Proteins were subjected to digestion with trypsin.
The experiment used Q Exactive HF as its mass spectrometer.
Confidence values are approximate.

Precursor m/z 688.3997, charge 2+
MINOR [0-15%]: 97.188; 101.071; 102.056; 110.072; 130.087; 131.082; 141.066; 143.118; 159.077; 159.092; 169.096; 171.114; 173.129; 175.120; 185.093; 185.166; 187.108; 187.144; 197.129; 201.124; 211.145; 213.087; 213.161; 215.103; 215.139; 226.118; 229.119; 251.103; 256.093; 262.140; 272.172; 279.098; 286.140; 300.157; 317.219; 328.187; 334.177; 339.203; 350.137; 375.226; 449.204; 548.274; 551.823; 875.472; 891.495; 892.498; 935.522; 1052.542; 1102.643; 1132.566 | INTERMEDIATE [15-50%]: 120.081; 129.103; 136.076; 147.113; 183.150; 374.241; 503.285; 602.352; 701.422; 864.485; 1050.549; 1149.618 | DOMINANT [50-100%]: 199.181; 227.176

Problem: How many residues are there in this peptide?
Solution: It contains 13 residues.

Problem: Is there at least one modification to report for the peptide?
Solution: None to report.

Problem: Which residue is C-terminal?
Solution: Lysine, i.e. K.

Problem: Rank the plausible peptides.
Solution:
1) LLVDAYVVEGGLK [99%]

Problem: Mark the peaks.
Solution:
147.113 → y1+ +K
317.219 → y3+ +GL
374.241 → y4+ +G
503.285 → y5+ +E
602.352 → y6+ +V
701.422 → y7+ +V
864.485 → y8+ +Y
935.522 → y9+ +A
1050.549 → y10+ +D
1149.618 → y11+ +V
227.176 → b2+ +LL
129.103 → y1-H2O+
130.087 → y1-NH3+
199.181 → a2+
143.118 → int GL-CO
171.114 → int GL
185.166 → int LV-CO
187.108 → int VD-CO
201.124 → int VE-CO
213.161 → int LV
215.103 → int VD
229.119 → int VE
286.140 → int VDA
328.187 → int LVD
334.177 → int AYV
350.137 → int DAY
449.204 → int VDAY
102.056 → imm. E
136.076 → imm. Y

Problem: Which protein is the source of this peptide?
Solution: Apolipophorins (Q9U943, Locusta migratoria), residues 868 to 880.